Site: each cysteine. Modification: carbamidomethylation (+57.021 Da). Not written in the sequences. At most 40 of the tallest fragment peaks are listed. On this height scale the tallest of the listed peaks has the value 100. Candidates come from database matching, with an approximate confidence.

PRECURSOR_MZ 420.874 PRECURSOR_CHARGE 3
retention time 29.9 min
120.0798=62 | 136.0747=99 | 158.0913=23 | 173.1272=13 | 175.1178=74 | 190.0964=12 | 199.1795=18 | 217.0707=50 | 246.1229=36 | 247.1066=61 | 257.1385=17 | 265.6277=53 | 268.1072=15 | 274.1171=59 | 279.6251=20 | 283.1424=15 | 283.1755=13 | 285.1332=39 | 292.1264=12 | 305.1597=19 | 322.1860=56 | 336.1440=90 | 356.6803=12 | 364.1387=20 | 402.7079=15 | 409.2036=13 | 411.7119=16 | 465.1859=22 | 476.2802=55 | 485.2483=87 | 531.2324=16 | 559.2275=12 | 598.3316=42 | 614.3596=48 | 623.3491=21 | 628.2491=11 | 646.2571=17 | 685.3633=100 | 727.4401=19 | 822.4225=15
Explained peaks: {"F immonium": 120.0798, "Y immonium": 136.0747, "y1-NH3": 158.0913, "y1": 175.1178, "int(FH-CO)": 257.1385, "b2-H2O": 274.1171, "b4-H2O^2": 279.6251, "int(FH)": 285.1332, "b2": 292.1264, "y2-NH3": 305.1597, "y2": 322.1860, "y6-H2O^2": 402.7079, "y6^2": 411.7119, "y3": 485.2483, "b4-NH3": 559.2275, "y4": 598.3316, "b5-NH3": 646.2571, "y5": 685.3633, "y6": 822.4225}
Ranking:
- QYFHSLYFR (prob. 99%)
Molecular formula: C62H81N15O14
Theoretical neutral mass: 1259.6087 Da
Matched intensity: 56%
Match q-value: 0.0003
Protein: Glyoxalase/bleomycin resistance protein/dioxygenase (Fjoh_4183, A5FC80)
Residues: 254-262
Organism: Flavobacterium johnsoniae
Order not shown by the fragments: Q1-Y2

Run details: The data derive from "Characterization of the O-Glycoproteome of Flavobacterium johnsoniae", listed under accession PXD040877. This sample is of Flavobacterium johnsoniae UW101 origin. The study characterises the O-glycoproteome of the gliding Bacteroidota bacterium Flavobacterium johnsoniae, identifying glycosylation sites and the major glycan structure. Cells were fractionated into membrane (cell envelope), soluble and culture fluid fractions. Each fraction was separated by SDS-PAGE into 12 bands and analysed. Proteolysis was carried out with trypsin. The measurements were made on Orbitrap Fusion Lumos.